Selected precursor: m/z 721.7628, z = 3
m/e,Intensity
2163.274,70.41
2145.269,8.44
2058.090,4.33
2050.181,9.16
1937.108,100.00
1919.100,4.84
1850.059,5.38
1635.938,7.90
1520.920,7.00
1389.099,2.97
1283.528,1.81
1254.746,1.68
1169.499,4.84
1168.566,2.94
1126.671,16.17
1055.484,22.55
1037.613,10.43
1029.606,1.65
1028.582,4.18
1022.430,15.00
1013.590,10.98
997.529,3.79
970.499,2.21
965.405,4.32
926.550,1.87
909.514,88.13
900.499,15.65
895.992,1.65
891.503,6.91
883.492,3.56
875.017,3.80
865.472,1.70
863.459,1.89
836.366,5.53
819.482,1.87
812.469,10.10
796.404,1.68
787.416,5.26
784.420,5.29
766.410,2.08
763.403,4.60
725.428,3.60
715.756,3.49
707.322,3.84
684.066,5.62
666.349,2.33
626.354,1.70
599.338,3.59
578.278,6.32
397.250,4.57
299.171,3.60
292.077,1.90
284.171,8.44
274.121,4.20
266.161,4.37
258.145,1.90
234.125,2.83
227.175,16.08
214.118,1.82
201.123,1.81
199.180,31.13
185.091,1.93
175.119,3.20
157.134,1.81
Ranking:
  ILSTIDKELLKPSASVALHK (0.99)
Modifications: none
Molecular formula: C98H171N25O29
Explained intensity: 75%
Bond coverage: 14 of 19
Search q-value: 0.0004
Observed mass: 2162.267 Da
Residues whose order the peaks leave open: K7-E8, A14-A17, H19-K20
Identified fragments:
y2	284.171
y3	397.250
y7	725.428
y8	812.469
y9	909.514
y10	1037.613
y14	1520.920
y15	1635.938
y16²⁺	875.017
y17	1850.059
y18	1937.108
y19	2050.181
y19³⁺	684.066
b2	227.175
b8	900.499
b9	1013.590
b10	1126.671
b11	1254.746
y2-H2O	266.161
y9-H2O	891.503
y18-H2O	1919.100
b8-NH3	883.492
a2	199.180
precursor-H2O³⁺	715.756
precursor	2163.274
int. PS	185.091
int. LS	201.123
int. KE	258.145

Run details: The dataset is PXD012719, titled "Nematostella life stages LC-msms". The sample comes from Nematostella vectensis. Enzyme used for proteolysis: trypsin. Spectrometer: Q Exactive. Multiply charged fragments may be listed at their singly charged m/z, since the data were charge-deconvoluted.